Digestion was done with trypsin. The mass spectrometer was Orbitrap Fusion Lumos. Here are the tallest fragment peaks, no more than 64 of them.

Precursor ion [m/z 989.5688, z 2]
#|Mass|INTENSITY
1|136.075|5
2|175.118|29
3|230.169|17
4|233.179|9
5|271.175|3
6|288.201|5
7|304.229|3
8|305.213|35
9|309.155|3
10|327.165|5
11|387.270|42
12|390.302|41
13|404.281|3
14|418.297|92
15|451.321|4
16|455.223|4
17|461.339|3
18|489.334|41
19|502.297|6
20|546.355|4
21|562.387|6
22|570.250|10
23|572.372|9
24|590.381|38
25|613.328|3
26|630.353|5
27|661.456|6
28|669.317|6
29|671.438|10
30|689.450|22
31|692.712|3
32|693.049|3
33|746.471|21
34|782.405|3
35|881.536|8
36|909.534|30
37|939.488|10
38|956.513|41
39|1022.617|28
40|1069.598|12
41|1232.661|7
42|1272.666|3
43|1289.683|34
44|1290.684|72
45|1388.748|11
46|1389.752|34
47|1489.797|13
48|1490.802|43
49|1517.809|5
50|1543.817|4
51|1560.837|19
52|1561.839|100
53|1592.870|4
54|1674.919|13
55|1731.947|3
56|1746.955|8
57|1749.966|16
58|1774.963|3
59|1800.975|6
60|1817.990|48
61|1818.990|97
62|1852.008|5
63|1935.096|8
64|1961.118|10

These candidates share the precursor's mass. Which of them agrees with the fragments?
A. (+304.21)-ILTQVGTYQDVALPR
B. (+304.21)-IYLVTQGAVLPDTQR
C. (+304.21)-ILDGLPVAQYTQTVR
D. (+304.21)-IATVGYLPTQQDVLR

Choice D ((+304.21)-IATVGYLPTQQDVLR).

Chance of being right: 0.99
Fragment assignments: {"136.075": "immonium Y", "175.118": "y1", "271.175": "y2-NH3", "288.201": "y2", "305.213": "cleaved tag", "309.155": "PTQ-H2O internal", "327.165": "PTQ internal", "387.270": "y3", "390.302": "a1", "418.297": "b1", "455.223": "PTQQ internal", "461.339": "a2", "489.334": "b2", "502.297": "y4", "562.387": "a3", "570.250": "PTQQD internal", "572.372": "b3-H2O", "590.381": "b3", "613.328": "y5-NH3", "630.353": "y5", "661.456": "a4", "669.317": "PTQQDV internal", "671.438": "b4-H2O", "689.450": "b4", "746.471": "b5", "881.536": "a6", "909.534": "b6", "939.488": "y8-NH3", "956.513": "y8", "1022.617": "b7", "1069.598": "y9", "1232.661": "y10", "1272.666": "y11-NH3", "1289.683": "y11", "1388.748": "y12", "1489.797": "y13", "1543.817": "y14-NH3", "1560.837": "y14"}